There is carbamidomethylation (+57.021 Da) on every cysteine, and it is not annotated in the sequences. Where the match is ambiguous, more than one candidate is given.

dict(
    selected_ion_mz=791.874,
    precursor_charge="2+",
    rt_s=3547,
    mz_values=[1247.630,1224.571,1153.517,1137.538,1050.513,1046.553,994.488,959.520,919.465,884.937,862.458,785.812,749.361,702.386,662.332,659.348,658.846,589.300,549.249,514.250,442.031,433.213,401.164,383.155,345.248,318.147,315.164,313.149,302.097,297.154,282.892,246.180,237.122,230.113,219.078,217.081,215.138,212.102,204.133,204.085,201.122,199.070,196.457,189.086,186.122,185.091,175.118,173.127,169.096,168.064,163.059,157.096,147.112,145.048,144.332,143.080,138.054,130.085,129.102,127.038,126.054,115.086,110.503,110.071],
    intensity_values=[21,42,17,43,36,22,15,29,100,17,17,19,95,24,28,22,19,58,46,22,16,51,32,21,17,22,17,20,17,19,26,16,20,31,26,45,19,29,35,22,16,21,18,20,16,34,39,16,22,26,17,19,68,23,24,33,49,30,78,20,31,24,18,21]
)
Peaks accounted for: 115.086 a2+, 129.102 y1-H2O+, 130.085 y1-NH3+, 143.080 b2+, 147.112 y1+, 186.122 y2-H2O+, 204.133 y2+, 212.102 b3-H2O+, 230.113 b3+, 315.164 y3-H2O+, 549.249 y5+, 662.332 y6+, 749.361 y7+, 919.465 y9+, 1050.513 y10+, 1137.538 y11+, 1224.571 y12+
First choice: AASESSMGISLSEEGK
Confidence: fairly confident
PTMs: none
Elemental formula: C63H107N17O28S
Monoisotopic mass: 1581.7192 Da
Share of listed intensity explained: 40%
Backbone bonds with an ion: 11 of 15
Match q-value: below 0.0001
Protein match: Nucleoprotein TPR (TPR, A0A671WMD6)
Measured neutral mass: 1581.733 Da
Order not shown by the fragments: G8-I9, S12-E14

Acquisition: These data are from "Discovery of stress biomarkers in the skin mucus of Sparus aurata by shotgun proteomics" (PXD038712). The sample was taken from Sparus aurata. Recorded for this sample: material: skin mucus; treatment: hypoxia. Protein cleavage by trypsin. Instrument of acquisition: Q Exactive.